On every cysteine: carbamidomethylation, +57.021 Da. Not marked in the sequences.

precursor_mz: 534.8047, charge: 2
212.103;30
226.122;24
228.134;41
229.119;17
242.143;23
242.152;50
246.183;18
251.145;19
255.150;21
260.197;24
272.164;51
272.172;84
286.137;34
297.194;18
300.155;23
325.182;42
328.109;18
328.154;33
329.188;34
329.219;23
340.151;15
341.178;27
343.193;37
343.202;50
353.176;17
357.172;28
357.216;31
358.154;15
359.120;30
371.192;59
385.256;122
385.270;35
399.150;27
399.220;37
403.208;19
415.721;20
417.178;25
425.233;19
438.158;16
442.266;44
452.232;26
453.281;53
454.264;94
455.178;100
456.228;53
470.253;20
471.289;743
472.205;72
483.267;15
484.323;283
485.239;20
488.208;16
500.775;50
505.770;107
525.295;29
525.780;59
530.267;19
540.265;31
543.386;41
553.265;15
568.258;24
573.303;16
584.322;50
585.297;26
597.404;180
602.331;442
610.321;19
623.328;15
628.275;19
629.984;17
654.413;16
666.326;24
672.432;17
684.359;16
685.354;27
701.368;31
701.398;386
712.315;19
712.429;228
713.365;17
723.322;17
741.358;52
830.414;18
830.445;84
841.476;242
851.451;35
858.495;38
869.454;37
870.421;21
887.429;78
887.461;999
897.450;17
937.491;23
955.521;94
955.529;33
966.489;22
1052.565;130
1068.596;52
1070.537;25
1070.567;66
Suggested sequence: LNEDIVIPR, probability 0.99
Formula: C47H81N13O15; Calculated monoisotopic mass: 1067.5975 Da; Mass error: -2.5 ppm; Observed mass: 1067.595 Da; Order taken from the database: P8-R9
Annotation:
| m/z | ion |
|---|---|
| 228.134 | b2 |
| 255.150 | y2-NH3 |
| 272.172 | y2 |
| 340.151 | b3-NH3 |
| 357.172 | b3 |
| 359.120 | internal NED |
| 385.256 | y3 |
| 455.178 | b4-NH3 |
| 472.205 | b4 |
| 484.323 | y4 |
| 568.258 | b5-NH3 |
| 597.404 | y5 |
| 684.359 | b6 |
| 712.429 | y6 |
| 841.476 | y7 |
| 955.521 | y8 |
Likely also present: DPDAEALLVK, 2+, precursor 535.79. Ions: y2 246.183, b4 399.150, y5 543.386, y6 672.432, b7 712.315, y8 858.495

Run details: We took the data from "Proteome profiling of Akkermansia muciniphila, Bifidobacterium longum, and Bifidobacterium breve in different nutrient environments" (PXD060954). organism=Akkermansia muciniphila ATCC BAA-835. Digestion protease: trypsin. The instrument in this experiment was timsTOF Pro.